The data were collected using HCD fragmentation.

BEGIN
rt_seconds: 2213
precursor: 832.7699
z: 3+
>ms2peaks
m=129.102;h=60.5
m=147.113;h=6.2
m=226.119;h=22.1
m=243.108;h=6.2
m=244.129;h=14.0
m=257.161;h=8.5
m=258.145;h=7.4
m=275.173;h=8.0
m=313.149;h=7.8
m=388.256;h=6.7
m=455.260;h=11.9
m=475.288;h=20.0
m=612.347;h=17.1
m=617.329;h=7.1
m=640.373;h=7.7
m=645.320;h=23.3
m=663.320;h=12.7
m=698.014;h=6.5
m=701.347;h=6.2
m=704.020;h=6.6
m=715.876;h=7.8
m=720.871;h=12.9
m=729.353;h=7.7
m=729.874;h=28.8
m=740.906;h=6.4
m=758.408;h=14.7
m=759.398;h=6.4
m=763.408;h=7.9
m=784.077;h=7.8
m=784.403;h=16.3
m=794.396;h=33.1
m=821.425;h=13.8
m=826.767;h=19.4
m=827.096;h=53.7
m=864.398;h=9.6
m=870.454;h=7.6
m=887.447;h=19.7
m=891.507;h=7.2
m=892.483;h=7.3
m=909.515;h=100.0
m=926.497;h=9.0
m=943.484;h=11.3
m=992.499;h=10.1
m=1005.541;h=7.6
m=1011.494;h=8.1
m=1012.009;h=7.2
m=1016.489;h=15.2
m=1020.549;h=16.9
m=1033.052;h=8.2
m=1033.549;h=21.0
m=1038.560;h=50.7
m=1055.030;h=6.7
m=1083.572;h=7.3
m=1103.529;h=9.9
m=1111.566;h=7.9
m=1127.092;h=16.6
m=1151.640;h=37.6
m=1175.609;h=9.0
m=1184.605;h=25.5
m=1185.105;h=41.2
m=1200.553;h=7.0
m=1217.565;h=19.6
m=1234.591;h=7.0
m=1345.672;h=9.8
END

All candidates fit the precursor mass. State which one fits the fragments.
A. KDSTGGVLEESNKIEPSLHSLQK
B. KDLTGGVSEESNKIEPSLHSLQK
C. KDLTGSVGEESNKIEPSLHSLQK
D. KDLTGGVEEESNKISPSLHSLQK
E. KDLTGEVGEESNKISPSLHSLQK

Option A, KDSTGGVLEESNKIEPSLHSLQK.

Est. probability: 0.99
Annotated peaks:
  147.11 y1
  275.17 y2
  388.26 y3
  475.29 y4
  612.35 y5
  909.52 y8
  455.26 y8++
  1038.56 y9
  1151.64 y10
  640.37 y11++
  740.91 y13++
  926.50 y16++
  1033.05 y19++
  1083.57 y20++
  1127.09 y21++
  1184.61 y22++
  244.13 b2
  645.32 b7
  758.41 b8
  887.45 b9
  1016.49 b10
  1103.53 b11
  1217.57 b12
  1345.67 b13
  729.87 b14++
  794.40 b15++
  1055.03 b20++
  1111.57 b21++
  1175.61 b22++
  129.10 y1-H2O
  257.16 y2-H2O
  258.15 y2-NH3
  891.51 y8-H2O
  892.48 y8-NH3
  1020.55 y9-H2O
  226.12 b2-H2O
  313.15 b3-H2O
  720.87 b14-H2O++
  617.33 a7
  826.77 precursor-H2O+++
  827.10 precursor-NH3+++
  1185.11 y22++ M+1